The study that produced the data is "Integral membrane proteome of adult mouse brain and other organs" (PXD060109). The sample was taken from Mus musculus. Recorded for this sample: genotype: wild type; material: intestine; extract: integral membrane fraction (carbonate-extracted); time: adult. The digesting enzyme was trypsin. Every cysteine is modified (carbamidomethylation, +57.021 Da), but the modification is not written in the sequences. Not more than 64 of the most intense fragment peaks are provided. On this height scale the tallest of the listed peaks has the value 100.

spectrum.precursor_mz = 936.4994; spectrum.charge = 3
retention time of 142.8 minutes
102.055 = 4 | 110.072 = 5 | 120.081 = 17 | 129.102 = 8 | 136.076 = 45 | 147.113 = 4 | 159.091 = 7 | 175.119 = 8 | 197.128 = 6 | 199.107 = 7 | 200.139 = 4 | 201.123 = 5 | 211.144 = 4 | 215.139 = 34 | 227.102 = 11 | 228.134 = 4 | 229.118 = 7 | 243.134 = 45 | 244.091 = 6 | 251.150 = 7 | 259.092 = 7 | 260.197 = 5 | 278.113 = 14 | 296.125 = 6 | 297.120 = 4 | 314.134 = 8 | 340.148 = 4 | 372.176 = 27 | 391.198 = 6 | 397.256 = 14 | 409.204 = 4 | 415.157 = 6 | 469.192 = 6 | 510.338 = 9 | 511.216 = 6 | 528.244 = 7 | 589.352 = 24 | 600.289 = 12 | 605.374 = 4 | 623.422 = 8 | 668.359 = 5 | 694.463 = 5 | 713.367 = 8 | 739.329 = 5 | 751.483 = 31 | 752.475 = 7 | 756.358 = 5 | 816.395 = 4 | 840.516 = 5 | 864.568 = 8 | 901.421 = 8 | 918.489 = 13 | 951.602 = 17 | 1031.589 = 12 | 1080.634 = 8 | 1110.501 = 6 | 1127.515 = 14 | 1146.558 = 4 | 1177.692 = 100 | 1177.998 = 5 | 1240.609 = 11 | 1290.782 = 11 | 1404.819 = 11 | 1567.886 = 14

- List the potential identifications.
  LEELDLGNNEIYNLPESIGALLHLK (near certain)

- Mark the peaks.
  102.055  imm. E
110.072  imm. H
129.102  y1-H2O
136.076  imm. Y
147.113  y1
199.107  internal PE-CO
200.139  internal NL-CO
201.123  internal SI
211.144  internal LP
215.139  a2
227.102  internal PE
228.134  internal NL
229.118  internal LD
243.134  b2
244.091  internal NE
251.150  internal LH
259.092  internal EE
260.197  y2
278.113  internal YN
296.125  internal PES-H2O
314.134  internal PES
372.176  b3
391.198  internal IYN
397.256  y3
415.157  internal GNNE
510.338  y4
589.352  y11(2+)
600.289  b5
623.422  y5
694.463  y6
713.367  b6
751.483  y7
864.568  y8
951.602  y9
1080.634  y10
1110.501  b10-NH3
1127.515  b10
1177.692  y11
1240.609  b11
1290.782  y12
1404.819  y13
1567.886  y14

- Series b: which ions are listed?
  b2, b3, b5, b6, b10 and b11.